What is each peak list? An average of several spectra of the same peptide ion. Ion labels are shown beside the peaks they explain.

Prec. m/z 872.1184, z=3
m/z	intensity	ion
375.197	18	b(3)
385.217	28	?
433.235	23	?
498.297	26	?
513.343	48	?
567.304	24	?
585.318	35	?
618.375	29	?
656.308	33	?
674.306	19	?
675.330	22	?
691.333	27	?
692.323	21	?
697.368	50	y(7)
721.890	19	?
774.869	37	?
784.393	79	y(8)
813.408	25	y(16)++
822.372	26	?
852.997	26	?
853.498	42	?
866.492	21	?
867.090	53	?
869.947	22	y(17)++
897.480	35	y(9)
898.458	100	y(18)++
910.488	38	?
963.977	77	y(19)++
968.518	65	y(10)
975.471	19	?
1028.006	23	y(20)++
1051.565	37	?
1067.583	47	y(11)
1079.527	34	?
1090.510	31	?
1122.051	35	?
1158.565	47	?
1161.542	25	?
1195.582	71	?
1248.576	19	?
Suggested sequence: QVFGKQMGLSDQDIVALSGGHTLGR
Reliability: 90%
Explained intensity: 37%; Order not fixed by the main ion series: Q1-F3, G4-K5, S10-I14, G19-R25

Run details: The sample originates from Zea mays. The method of fragmentation was CID.